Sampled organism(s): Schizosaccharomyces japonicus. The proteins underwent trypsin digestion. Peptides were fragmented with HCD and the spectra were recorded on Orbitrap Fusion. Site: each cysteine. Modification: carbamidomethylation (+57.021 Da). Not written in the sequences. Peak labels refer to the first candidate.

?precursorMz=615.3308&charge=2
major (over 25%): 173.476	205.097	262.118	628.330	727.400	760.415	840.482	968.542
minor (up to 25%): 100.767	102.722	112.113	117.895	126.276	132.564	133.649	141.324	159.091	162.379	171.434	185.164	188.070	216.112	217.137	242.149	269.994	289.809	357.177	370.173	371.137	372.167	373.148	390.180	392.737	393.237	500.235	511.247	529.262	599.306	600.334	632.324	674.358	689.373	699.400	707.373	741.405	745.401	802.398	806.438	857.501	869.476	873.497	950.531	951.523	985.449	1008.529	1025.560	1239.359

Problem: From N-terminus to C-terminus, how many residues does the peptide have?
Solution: The peptide is 11 residues long.

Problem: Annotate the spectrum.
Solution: immonium W at 159.091, y1 at 205.097, IQ internal at 242.149, y2 at 262.118, y3-H2O at 372.167, y3-NH3 at 373.148, y3 at 390.180, b5-H2O at 511.247, b5 at 529.262, a6 at 600.334, b6 at 628.330, a7 at 699.400, b7 at 727.400, b8 at 840.482, b9-H2O at 950.531, b9-NH3 at 951.523, b9 at 968.542, b10-NH3 at 1008.529, b10 at 1025.560

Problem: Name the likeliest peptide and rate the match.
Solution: {"KGDDIVVIQGW": "99%"}

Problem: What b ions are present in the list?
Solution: b5, b6, b7, b8, b9 and b10.